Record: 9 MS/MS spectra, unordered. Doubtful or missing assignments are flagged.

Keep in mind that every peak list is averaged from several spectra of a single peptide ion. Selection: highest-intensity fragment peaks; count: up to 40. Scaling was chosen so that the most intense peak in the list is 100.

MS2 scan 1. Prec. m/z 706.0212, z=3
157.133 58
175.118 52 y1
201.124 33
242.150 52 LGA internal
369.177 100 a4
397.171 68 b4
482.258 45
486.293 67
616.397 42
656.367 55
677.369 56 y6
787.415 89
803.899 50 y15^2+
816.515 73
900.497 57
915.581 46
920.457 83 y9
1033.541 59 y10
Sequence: Q(-17.03)GDLIC(+57.02)LDGKLGADGNALFR [probable, 90%]
Molecular formula: C91H146N26O30S | Monoisotopic mass: 2115.0419 Da

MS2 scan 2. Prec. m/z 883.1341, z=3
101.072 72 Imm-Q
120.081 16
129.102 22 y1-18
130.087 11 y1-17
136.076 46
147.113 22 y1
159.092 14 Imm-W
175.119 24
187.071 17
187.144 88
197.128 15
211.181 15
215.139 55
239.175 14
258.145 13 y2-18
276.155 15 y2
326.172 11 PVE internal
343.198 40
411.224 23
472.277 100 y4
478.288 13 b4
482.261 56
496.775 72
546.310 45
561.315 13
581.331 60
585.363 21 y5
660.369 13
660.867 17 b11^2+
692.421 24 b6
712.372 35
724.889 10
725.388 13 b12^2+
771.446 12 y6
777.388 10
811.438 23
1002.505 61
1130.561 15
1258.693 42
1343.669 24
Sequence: RAIHTLWN(+0.98)VLDELDQAWLPVEK [likely, 75%]; else RAIHTLWNVLDELDQ(+0.98)AWLPVEK [unlikely, 15%]

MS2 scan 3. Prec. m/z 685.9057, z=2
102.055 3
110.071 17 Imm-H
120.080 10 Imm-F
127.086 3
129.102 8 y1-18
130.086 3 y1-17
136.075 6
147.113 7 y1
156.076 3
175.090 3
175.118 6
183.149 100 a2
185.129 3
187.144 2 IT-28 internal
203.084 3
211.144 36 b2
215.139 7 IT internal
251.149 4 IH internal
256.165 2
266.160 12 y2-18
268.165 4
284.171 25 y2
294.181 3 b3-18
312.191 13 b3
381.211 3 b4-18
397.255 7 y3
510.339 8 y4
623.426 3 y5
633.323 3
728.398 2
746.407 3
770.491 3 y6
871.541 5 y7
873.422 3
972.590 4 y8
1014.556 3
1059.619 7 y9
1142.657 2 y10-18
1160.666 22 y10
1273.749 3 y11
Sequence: PITSTTFILIHK [confident, 99%]
Molecular formula: C65H107N15O17 | Monoisotopic mass: 1369.7969 Da

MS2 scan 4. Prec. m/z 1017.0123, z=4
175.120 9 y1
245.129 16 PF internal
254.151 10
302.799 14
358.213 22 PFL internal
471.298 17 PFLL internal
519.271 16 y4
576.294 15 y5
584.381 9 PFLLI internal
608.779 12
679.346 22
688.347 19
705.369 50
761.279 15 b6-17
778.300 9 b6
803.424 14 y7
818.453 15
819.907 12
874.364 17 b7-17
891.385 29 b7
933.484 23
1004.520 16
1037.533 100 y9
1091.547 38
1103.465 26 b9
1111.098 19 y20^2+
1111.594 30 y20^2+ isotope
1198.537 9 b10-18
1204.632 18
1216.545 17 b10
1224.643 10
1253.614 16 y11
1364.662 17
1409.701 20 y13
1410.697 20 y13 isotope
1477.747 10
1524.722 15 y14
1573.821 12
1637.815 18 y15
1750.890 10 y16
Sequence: QYQENDLPDLIASLDQ(+0.98)PFLLILDGVTDPHNLGAC(+57.02)LR [likely, 70%]; else QYQEN(+0.98)DLPDLIASLDQPFLLILDGVTDPHNLGAC(+57.02)LR [unlikely, 20%]

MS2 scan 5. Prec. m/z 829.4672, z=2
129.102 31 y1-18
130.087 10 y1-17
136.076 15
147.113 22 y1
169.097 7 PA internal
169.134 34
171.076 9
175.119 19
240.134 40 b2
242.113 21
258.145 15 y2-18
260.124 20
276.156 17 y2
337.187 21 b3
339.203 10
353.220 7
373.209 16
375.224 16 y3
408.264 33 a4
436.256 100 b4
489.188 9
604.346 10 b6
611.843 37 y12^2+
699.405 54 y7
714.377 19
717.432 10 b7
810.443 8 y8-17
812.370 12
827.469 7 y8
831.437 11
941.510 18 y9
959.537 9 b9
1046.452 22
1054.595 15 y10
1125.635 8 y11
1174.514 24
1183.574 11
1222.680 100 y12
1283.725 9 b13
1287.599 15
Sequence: Q(-17.03)KPVPALNQPGGIVEK [confident, 99%]
Molecular formula: C75H124N20O22 | Monoisotopic mass: 1656.9199 Da

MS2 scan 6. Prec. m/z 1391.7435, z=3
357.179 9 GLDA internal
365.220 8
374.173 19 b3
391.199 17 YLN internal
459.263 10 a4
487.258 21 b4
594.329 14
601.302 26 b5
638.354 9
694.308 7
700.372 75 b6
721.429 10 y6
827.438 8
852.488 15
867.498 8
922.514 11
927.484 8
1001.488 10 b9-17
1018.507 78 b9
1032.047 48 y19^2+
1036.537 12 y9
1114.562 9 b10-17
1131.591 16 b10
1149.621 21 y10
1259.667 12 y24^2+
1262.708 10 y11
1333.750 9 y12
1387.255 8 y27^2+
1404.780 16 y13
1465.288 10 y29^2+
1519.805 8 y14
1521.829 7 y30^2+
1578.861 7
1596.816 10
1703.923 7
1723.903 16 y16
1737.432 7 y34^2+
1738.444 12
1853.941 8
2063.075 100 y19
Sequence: Q(-17.03)VYLNVGNFLLGVAALGLDAVPIEGFDAAILDAEFGLKEK [probable, 90%]
Molecular formula: C195H302N44O57 | Monoisotopic mass: 4172.2085 Da

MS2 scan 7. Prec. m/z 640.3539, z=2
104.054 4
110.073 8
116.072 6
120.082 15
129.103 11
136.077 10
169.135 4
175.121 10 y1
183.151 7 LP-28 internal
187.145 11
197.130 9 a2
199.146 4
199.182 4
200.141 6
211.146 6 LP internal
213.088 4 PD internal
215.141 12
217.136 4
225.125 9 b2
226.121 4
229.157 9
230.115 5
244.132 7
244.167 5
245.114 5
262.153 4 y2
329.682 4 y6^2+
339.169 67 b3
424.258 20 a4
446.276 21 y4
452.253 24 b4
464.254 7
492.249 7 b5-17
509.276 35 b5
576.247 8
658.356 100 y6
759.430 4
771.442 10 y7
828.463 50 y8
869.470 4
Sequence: Q(-17.03)LNLGLPDLASR [confident, 99%]
Molecular formula: C56H94N16O18 | Monoisotopic mass: 1278.6932 Da

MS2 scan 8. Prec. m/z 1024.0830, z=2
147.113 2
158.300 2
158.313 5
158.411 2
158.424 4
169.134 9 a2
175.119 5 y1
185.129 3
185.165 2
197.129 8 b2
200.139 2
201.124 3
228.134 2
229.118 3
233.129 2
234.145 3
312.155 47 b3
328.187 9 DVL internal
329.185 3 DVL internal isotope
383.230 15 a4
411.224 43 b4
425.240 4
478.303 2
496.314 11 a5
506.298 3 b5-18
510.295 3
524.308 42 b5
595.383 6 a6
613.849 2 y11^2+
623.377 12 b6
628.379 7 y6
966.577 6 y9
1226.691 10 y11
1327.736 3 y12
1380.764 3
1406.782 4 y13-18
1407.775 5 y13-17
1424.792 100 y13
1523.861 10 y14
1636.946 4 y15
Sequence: PVDVLVPTPYPLQPGSVIR [confident, 99%]
Molecular formula: C96H155N23O26 | Monoisotopic mass: 2046.1514 Da

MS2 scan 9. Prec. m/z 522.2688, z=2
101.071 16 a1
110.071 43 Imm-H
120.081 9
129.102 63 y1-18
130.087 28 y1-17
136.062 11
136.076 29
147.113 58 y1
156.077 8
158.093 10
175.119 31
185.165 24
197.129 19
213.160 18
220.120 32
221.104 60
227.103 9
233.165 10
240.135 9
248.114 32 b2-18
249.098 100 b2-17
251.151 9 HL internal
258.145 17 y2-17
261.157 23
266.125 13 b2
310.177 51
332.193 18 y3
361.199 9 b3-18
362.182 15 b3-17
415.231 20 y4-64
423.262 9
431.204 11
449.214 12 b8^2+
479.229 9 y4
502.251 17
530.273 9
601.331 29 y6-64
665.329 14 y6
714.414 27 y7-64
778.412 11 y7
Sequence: QHLSVM(+15.99)GQK [confident, 99%]
Molecular formula: C43H74N14O14S | Monoisotopic mass: 1042.5230 Da

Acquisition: The biological material was derived from Escherichia coli. Which fragmentation method? HCD.